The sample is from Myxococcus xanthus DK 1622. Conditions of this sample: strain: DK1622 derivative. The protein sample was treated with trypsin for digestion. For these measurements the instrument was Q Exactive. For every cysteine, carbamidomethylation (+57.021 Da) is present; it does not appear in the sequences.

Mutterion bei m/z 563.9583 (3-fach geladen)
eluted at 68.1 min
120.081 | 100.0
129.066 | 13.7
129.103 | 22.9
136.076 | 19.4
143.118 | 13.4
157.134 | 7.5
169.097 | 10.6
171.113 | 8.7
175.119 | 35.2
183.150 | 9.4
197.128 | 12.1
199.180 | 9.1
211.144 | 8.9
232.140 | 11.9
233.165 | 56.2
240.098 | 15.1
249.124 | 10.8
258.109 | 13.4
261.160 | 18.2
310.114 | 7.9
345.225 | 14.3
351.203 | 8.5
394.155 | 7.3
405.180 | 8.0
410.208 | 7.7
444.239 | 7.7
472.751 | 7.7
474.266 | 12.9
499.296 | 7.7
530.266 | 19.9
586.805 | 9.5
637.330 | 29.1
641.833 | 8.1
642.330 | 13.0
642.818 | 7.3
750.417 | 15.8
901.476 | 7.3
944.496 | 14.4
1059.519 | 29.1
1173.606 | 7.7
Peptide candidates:
* LFEQLDGHLYEIGR - secure, 99%
PTMs: none
Precursor error: +0.5 ppm
Share of listed intensity explained: 76%
Protein match: M3 family oligoendopeptidase (MXAN_3583, Q1D6F0)
Protein positions: 145-158
Organism: Myxococcus xanthus
Stretches of unproven order: L1-F2, E3-Q4
Interpreted peaks: immonium F (120.081), immonium Y (136.076), int(IG-CO) (143.118), int(IG) (171.113), y1+ (175.119), y2+ (232.140), a2+ (233.165), int(EQ-H2O) (240.098), int(EQ) (258.109), b2+ (261.160), int(DGH) (310.114), y3+ (345.225), int(FEQ) (405.180), y7++ (444.239), y8++ (472.751), y4+ (474.266), y9++ (530.266), y10++ (586.805), y5+ (637.330), y11-H2O++ (641.833), y11-NH3++ (642.330), y6+ (750.417), y8+ (944.496), y9+ (1059.519)